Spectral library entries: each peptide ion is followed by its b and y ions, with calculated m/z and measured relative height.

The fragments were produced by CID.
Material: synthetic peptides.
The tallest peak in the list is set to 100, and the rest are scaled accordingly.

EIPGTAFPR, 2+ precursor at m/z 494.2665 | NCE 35
175.119 1 y1
243.134 5 b2
272.172 3 y2
296.166 1 y5++
340.187 1 b3
373.203 100 y7++
397.208 1 b4
419.240 3 y3
490.277 1 y4
498.256 1 b5
569.293 1 b6
591.325 2 y5
648.346 3 y6
716.361 1 b7
745.399 19 y7
813.414 1 b8
858.483 1 y8

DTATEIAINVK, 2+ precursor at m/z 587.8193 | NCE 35
217.082 9 b2
246.181 9 y2
288.119 8 b3
329.218 1 y6++
360.224 91 y3
389.167 23 b4
393.740 1 y7++
444.263 5 y8++
473.308 99 y4
479.782 17 y9++
518.209 30 b5
530.306 6 y10++
544.345 91 y5
631.293 44 b6
657.429 100 y6
702.330 73 b7
786.472 55 y7
815.415 68 b8
887.520 60 y8
929.457 11 b9
958.557 38 y9
1028.526 20 b10

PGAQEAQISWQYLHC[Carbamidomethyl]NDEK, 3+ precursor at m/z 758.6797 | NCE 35
226.119 7 b3
253.116 1 y4++
276.155 41 y2
333.132 1 y5++
354.177 25 b4
391.182 5 y3
401.661 22 y6++
458.203 7 y7++
483.220 22 b5
505.225 12 y4
539.735 12 y8++
554.257 21 b6
603.764 6 y9++
665.256 58 y5
682.315 41 b7
696.804 16 y10++
740.320 68 y11++
795.400 54 b8
796.862 48 y12++
802.315 81 y6
805.392 16 b14++
882.432 25 b9
885.407 11 b15++
896.410 100 y14++
915.399 44 y7
942.428 21 b16++
960.931 93 y15++
1024.960 44 y16++
1068.511 13 b10
1078.462 51 y8
1196.569 20 b11
1206.521 17 y9
1359.633 9 b12
1392.600 9 y10
1472.717 12 b13
1479.632 11 y11
1592.716 4 y12
1609.776 2 b14
1769.806 1 b15
1883.849 1 b16
1920.854 1 y15

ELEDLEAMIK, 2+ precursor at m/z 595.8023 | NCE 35
243.134 26 b2
260.197 30 y2
296.162 2 y5++
372.177 19 b3
391.237 52 y3
410.218 6 y7++
462.274 100 y4
474.739 30 y8++
487.203 13 b4
531.281 28 y9++
591.317 36 y5
600.288 5 b5
704.401 53 y6
729.330 11 b6
800.367 11 b7
819.428 72 y7
931.408 16 b8
948.471 64 y8
1044.492 24 b9
1061.555 13 y9

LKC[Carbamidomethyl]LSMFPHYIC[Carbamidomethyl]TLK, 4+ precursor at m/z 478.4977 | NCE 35
147.113 1 y1
181.126 1 y3++
242.186 2 b2
258.154 2 b4++
260.197 1 y2
261.141 4 y4++
301.670 9 b5++
312.165 2 y7+++
344.516 6 y8+++
361.245 3 y3
367.190 5 b6++
372.189 5 b9+++
393.539 11 y9+++
399.215 7 y6++
402.217 4 b3
426.544 15 b10+++
437.219 8 y10+++
440.725 9 b7++
464.239 13 b11+++
466.230 9 y11+++
467.744 33 y7++
489.251 7 b8++
503.925 2 y12+++
515.301 4 b4
516.271 100 y8++
517.582 14 b12+++
521.275 5 y4
551.265 6 b13+++
557.268 20 y13+++
557.780 20 b9++
589.805 67 y9++
599.966 66 y14+++
602.333 11 b5
634.359 7 y5
639.312 4 b10++
655.325 98 y10++
698.841 36 y11++
733.374 6 b6
755.383 1 y12++
775.869 1 b12++
797.423 6 y6
826.393 4 b13++
835.399 2 y13++
880.442 1 b7
934.482 1 y7
977.495 1 b8
1031.534 2 y8
1178.603 1 y9
1309.643 1 y10

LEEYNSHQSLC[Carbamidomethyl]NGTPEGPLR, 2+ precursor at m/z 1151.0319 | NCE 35
372.177 1 b3
385.256 3 y3
442.277 44 y4
535.240 2 b4
571.320 2 y5
601.278 1 b10++
607.303 1 y11++
649.283 2 b5
668.373 100 y6
681.293 1 b11++
736.315 3 b6
738.315 1 b12++
769.420 10 y7
783.378 6 y14++
817.349 1 b14++
826.442 32 y8
826.894 32 y15++
865.876 1 b15++
873.374 24 b7
883.916 8 y16++
930.397 1 b16++
940.485 24 y9
965.447 24 y17++
1001.432 47 b8
1007.434 1 b18++
1029.969 35 y18++
1088.464 16 b9
1094.490 4 y19++
1100.515 52 y10
1201.548 19 b10
1213.599 23 y11
1300.631 82 y12
1361.579 11 b11
1428.690 39 y13
1475.622 14 b12
1532.643 7 b13
1565.749 20 y14
1633.691 34 b14
1652.781 14 y15
1730.744 1 b15
1766.824 4 y16
1859.786 17 b16
1916.808 3 b17
1929.887 1 y17

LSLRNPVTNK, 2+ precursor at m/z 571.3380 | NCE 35
201.123 3 b2
261.156 19 y2
314.207 1 b3
341.206 2 b6++
362.203 41 y3
390.740 2 b7++
414.738 5 y7++
441.264 5 b8++
461.272 3 y4
470.309 21 b4
471.280 16 y8++
498.285 10 b9++
514.796 21 y9++
558.325 21 y5
584.352 25 b5
672.367 12 y6
681.404 8 b6
780.473 100 b7
828.469 3 y7
881.520 41 b8
941.553 3 y8
995.563 30 b9
1028.585 1 y9

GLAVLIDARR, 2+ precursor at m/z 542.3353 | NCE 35
171.113 17 b2
175.119 34 y1
242.150 51 b3
315.688 5 y5++
331.220 2 y2
341.218 31 b4
372.230 16 y6++
402.257 100 y3
421.764 21 y7++
454.302 30 b5
455.279 8 b9++
457.283 38 y8++
513.825 4 y9++
517.284 20 y4
567.386 12 b6
630.368 17 y5
682.413 21 b7
743.452 17 y6
753.451 1 b8
842.521 3 y7
909.552 46 b9
913.558 2 y8
1026.642 1 y9

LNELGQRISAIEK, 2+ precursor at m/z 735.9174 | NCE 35
228.134 9 b2
276.155 14 y2
357.177 14 b3
389.239 16 y3
406.225 4 b7++
408.751 1 y7++
460.277 22 y4
462.767 5 b8++
470.261 6 b4
501.291 5 y9++
506.283 5 b9++
527.282 6 b5
541.801 11 b10++
547.309 18 y5
557.833 31 y10++
622.354 31 y11++
655.341 8 b6
660.393 20 y6
662.865 9 b12++
679.375 45 y12++
811.442 19 b7
816.494 13 y7
924.526 27 b8
944.552 7 y8
1001.574 48 y9
1011.558 24 b9
1082.595 49 b10
1114.658 12 y10
1195.679 100 b11
1243.700 9 y11
1324.722 67 b12
1357.743 1 y12

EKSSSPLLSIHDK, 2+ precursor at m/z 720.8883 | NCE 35
258.145 3 b2
262.140 3 y2
345.177 4 b3
365.193 1 b7++
399.199 8 y3
413.245 1 y7++
421.735 1 b8++
432.209 3 b4
465.251 3 b9++
505.287 1 y9++
512.283 6 y4
519.241 4 b5
590.322 3 b11++
592.320 7 y11++
599.315 19 y5
616.294 2 b6
647.836 9 b12++
656.367 39 y12++
712.399 100 y6
729.378 1 b7
825.483 3 y7
842.462 4 b8
922.536 30 y8
929.494 2 b9
1009.568 8 y9
1042.578 4 b10
1096.600 9 y10
1179.637 3 b11
1183.632 20 y11
1294.664 4 b12
1311.727 1 y12

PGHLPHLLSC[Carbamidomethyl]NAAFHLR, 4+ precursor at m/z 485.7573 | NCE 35
146.574 1 b3++
155.081 2 b2
175.119 2 y1
191.448 1 y4+++
203.116 1 b4++
213.135 4 y3++
215.127 2 y5+++
238.806 1 y6+++
251.478 3 b7+++
286.669 8 y4++
288.203 3 y2
289.173 2 b8+++
292.140 1 b3
318.184 1 b9+++
320.172 9 b6++
322.187 4 y5++
330.164 2 y8+++
359.175 1 y9+++
371.527 4 b10+++
376.714 25 b7++
405.224 6 b4
409.541 13 b11+++
414.727 7 y7++
425.262 18 y3
433.221 37 b12+++
433.256 37 b8++
434.564 6 y11+++
456.900 3 b13+++
476.772 100 b9++
480.251 9 y12+++
494.743 7 y8++
502.277 3 b5
505.922 1 b14+++
512.602 5 y13+++
538.259 18 y9++
550.296 7 y14+++
556.787 8 b10++
572.330 44 y4
594.801 33 y10++
595.982 16 y15+++
613.809 56 b11++
614.990 19 y16+++
639.336 8 b6
643.367 31 y5
649.327 24 b12++
651.343 19 y11++
714.405 3 y6
719.872 4 y12++
752.420 1 b7
758.380 2 b14++
824.941 4 y14++
828.448 2 y7
865.504 2 b8
883.451 1 b16++
988.478 1 y8
1075.510 1 y9
1188.594 1 y10

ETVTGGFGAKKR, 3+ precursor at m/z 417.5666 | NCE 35
152.111 1 y2++
175.119 2 y1
216.158 1 y3++
231.098 1 b2
251.677 1 y4++
280.187 3 y5++
303.214 1 y2
330.166 1 b3
353.722 4 y6++
382.232 12 y7++
410.743 52 y8++
431.214 1 b4
431.309 1 y3
461.267 100 y9++
502.346 1 y4
510.801 17 y10++
538.790 1 b11++
545.257 1 b6
559.367 1 y5
561.325 1 y11++
692.325 1 b7
706.436 1 y6
749.346 1 b8
763.457 1 y7
820.384 1 b9
820.479 1 y8
921.526 1 y9
948.479 1 b10